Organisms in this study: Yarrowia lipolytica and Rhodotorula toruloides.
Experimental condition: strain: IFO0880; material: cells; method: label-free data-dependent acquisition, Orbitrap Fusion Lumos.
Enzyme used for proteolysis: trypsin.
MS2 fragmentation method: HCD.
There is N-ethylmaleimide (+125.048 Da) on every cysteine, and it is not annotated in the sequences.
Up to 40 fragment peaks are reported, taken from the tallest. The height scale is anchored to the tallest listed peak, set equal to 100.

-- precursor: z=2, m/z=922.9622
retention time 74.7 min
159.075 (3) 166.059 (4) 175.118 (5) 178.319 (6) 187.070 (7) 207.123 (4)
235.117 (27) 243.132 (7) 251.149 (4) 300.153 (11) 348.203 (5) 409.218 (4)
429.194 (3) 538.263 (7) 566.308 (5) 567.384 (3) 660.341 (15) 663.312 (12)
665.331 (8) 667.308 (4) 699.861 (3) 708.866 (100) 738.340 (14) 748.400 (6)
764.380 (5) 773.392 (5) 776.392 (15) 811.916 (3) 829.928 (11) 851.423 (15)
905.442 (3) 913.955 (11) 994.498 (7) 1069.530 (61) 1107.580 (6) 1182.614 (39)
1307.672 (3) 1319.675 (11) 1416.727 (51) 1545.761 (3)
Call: GELEPHLFAIAEEAYR - 0.99
PTMs: none; Calculated mass: 1843.9105 Da; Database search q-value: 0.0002
Identified fragments:
175.118  y(1)
409.218  y(3)
538.263  y(4)
667.308  y(5)
738.340  y(6)
851.423  y(7)
1069.530  y(9)
1182.614  y(10)
1319.675  y(11)
660.341  y(11)(2+)
1416.727  y(12)
708.866  y(12)(2+)
1545.761  y(13)
773.392  y(13)(2+)
829.928  y(14)(2+)
187.070  b(2)
300.153  b(3)
429.194  b(4)
663.312  b(6)
776.392  b(7)
994.498  b(9)
1107.580  b(10)
1307.672  b(12)
699.861  y(12)-H2O(2+)
764.380  y(13)-H2O(2+)
905.442  b(8)-H2O
159.075  a(2)
748.400  a(7)
913.955  precursor-H2O(2+)
207.123  internal-PH-CO
235.117  internal-PH
243.132  internal-EL
251.149  internal-HL
348.203  internal-PHL
566.308  internal-PHLFA